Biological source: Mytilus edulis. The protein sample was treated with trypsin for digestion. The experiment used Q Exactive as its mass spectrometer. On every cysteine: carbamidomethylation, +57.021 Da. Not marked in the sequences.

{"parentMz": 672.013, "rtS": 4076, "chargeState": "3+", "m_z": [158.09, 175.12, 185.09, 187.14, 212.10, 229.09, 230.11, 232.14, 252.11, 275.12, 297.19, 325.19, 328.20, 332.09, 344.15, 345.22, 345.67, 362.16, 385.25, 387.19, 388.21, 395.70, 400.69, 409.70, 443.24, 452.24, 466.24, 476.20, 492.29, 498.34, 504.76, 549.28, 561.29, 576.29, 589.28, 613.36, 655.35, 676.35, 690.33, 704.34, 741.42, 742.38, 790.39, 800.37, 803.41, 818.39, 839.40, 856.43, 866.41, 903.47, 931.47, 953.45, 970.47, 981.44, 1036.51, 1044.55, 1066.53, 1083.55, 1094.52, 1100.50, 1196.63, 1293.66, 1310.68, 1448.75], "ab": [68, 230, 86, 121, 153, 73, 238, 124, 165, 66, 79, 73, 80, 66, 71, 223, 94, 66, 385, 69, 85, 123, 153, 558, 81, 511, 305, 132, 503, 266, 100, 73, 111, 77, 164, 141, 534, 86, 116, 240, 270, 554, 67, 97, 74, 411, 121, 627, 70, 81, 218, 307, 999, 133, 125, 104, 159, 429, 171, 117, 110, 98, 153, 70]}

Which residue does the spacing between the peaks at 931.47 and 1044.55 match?
The step is 113.08; leucine or isoleucine (L/I) has residue mass 113.08 and matches it.

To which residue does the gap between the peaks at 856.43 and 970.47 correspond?
A gap of 114.04 fits asparagine (N), residue mass 114.04.

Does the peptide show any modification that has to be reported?
The answer is no.

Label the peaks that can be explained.
175.12 y1 +R
232.14 y2 +G
345.22 y3 +I
492.29 y4 +F
655.35 y5 +Y
742.38 y6 +S
856.43 y7 +N
970.47 y8 +N
1083.55 y9 +L
1196.63 y10 +I
1310.68 y11 +N
230.11 b3 +GAT
704.34 b7
818.39 b8 +N
409.70 b8^2
931.47 b9 +I
466.24 b9^2
1044.55 b10 +L
158.09 y1-17
328.20 y3-17
839.40 y7-17
953.45 y8-17
1066.53 y9-17
1293.66 y11-17
212.10 b3-18
325.19 b4-18
549.28 b6-18
800.37 b8-18
400.69 b8-18^2
676.35 a7
790.39 a8
903.47 a9
229.09 int(NN)
252.11 int(HN)
275.12 int(HH)
344.15 int(SHH-18)
362.16 int(SHH)
476.20 int(SHHN)

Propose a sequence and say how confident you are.
GATLSHHNILNNSYFIGR [99%]

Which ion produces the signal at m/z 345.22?
m/z 345.22, ion y3, the last 3 residues (IGR), charge 1+.

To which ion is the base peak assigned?
mz=970.47; ion=y8; description=the last 8 residues (NNSYFIGR), charge 1+

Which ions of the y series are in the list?
y1, y2, y3, y4, y5, y6, y7, y8, y9, y10 and y11.